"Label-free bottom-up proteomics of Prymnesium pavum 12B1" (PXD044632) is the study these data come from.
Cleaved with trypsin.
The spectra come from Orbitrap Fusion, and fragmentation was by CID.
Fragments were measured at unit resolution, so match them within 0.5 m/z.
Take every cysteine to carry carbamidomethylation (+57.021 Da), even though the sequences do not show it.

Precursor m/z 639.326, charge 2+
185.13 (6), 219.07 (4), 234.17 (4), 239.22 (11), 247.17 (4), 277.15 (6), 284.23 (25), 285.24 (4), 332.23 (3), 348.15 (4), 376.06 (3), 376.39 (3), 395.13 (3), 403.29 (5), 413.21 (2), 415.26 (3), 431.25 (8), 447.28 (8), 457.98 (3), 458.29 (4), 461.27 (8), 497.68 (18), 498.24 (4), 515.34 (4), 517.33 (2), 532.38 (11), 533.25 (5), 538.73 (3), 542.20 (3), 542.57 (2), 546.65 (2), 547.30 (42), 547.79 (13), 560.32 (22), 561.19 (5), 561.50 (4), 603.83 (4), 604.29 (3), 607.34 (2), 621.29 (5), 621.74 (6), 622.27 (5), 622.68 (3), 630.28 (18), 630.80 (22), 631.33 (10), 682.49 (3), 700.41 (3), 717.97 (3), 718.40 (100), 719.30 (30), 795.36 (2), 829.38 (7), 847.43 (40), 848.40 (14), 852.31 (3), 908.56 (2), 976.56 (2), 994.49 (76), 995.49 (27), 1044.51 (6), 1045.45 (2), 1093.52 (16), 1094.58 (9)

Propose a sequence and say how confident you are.
1. ALVFEPYSHSK (99%)

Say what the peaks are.
y2 234.17, y4 458.29, y5 621.29, y6 718.40, y7 847.43, y8 994.49, y8++ 497.68, y9 1093.52, y9++ 547.30, y10++ 603.83, b2 185.13, b3 284.23, b4 431.25, b5 560.32, b9 1044.51, y6-H2O 700.41, y7-H2O 829.38, y8-H2O 976.56, b4-H2O 413.21, a4 403.29, a5 532.38, p-H2O++ 630.28, b5 M+1 561.19, y6 M+1 719.30, y7 M+1 848.40, y8 M+1 995.49, b9 M+1 1045.45, y9 M+1 1094.58

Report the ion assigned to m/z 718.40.
Assignment for m/z 718.40: y6, i.e. the last 6 residues (PYSHSK), charge 1+.